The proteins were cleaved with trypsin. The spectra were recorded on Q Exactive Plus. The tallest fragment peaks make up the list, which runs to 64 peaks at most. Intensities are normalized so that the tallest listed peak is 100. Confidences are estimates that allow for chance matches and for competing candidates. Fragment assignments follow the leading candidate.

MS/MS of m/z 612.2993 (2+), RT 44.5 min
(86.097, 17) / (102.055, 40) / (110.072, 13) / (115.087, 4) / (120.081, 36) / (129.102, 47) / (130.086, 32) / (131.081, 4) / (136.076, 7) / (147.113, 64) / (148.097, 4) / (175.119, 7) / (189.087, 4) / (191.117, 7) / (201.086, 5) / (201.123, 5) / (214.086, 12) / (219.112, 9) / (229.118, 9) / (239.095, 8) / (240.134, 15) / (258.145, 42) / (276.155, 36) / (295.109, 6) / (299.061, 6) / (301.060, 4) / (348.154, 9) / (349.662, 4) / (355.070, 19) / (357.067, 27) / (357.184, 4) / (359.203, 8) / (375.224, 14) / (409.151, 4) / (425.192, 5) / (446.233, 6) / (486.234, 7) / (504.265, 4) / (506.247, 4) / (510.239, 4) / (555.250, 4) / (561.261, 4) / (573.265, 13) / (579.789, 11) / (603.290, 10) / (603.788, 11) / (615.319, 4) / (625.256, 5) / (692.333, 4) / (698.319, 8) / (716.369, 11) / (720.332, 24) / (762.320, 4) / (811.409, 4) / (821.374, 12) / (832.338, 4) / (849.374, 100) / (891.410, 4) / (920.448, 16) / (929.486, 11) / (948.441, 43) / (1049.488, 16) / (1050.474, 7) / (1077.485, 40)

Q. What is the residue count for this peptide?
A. 10 residues in total.

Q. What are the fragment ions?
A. 147.113 -> y1 +K; 276.155 -> y2 +E; 375.224 -> y3 +V; 504.265 -> y4 +E; 357.184 -> b3 +RAE; 486.234 -> b4 +E; 573.265 -> b5 +S; 720.332 -> b6 +F; 849.374 -> b7 +E; 425.192 -> b7++; 948.441 -> b8 +V; 1077.485 -> b9 +E; 129.102 -> y1-H2O; 130.086 -> y1-NH3; 258.145 -> y2-H2O; 1049.488 -> y9-H2O; 555.250 -> b5-H2O; 692.333 -> a6; 821.374 -> a7; 920.448 -> a8; 603.290 -> parent-H2O++; 603.788 -> parent-NH3++; 201.086 -> internal-AE; 201.123 -> internal-EV-CO; 229.118 -> internal-EV; 102.055 -> immonium E; 120.081 -> immonium F

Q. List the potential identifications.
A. RAEESFEVEK (prob. 99%)

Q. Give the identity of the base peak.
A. The signal at m/z 849.374 is annotated b7: the first 7 residues (RAEESFE), charge 1+.

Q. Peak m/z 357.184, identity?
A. The m/z 357.184 peak is b3, meaning the first 3 residues (RAE), charge 1+.

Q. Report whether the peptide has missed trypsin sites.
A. Number missed: 1, directly after R1.